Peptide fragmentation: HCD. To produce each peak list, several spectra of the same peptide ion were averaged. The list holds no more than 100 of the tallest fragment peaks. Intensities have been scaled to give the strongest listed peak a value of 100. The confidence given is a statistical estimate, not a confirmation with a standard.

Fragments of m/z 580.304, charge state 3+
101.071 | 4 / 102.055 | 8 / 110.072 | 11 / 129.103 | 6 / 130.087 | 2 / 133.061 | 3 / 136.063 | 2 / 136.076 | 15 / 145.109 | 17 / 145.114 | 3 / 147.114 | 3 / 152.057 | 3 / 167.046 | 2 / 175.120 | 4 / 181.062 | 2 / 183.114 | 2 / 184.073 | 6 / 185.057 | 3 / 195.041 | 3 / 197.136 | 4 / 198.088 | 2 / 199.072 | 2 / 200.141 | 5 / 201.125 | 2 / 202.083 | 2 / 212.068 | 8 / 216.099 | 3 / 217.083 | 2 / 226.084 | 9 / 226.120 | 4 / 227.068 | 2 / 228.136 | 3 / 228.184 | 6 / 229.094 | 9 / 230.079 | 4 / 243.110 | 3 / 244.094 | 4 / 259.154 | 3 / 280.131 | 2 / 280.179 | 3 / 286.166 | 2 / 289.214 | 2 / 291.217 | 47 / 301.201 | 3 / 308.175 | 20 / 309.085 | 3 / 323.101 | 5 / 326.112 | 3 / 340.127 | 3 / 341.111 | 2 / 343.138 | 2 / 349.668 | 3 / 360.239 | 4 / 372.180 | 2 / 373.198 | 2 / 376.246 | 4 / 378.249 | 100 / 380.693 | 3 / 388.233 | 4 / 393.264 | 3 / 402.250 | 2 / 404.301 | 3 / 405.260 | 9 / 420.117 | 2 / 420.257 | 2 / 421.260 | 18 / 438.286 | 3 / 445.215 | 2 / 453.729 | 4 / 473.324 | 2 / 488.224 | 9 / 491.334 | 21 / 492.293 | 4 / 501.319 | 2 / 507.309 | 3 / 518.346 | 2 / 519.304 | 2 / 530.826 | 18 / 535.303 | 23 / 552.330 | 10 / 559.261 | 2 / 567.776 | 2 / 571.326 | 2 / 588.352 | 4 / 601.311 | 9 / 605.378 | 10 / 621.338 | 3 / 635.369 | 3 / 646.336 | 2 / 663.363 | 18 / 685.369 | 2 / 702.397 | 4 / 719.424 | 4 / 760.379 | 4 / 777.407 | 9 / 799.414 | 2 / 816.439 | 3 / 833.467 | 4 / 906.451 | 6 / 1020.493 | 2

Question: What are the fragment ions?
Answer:
* 291.217 = y(1)
* 378.249 = y(2)
* 491.334 = y(3)
* 605.378 = y(4)
* 719.424 = y(5)
* 833.467 = y(6)
* 308.175 = b(1)
* 421.260 = b(2)
* 535.303 = b(3)
* 663.363 = b(4)
* 777.407 = b(5)
* 906.451 = b(6)
* 1020.493 = b(7)
* 360.239 = y(2)-H2O
* 473.324 = y(3)-H2O
* 588.352 = y(4)-NH3
* 702.397 = y(5)-NH3
* 816.439 = y(6)-NH3
* 646.336 = b(4)-NH3
* 760.379 = b(5)-NH3
* 280.179 = a(1)
* 393.264 = a(2)
* 507.309 = a(3)
* 635.369 = a(4)
* 183.114 = int IS-H2O
* 200.141 = int IN-CO
* 201.125 = int IS
* 216.099 = int NE-CO
* 226.084 = int NE-H2O
* 228.136 = int IN
* 229.094 = int NN
* 243.110 = int NQ
* 244.094 = int NE
* 343.138 = int NNN
* 101.071 = immonium Q
* 102.055 = immonium E
* 136.076 = immonium Y
* 145.109 = intact tag

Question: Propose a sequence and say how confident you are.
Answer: [iTRAQ4plex]-YINQNENNNISK[iTRAQ4plex]
Est. probability: 99%

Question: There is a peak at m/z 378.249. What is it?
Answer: m/z 378.249 represents y(2), namely the last 2 residues (SK), charge 1+.

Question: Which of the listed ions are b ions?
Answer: b1, b2, b3, b4, b5, b6 and b7.

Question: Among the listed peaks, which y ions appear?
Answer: y1, y2, y3, y4, y5 and y6.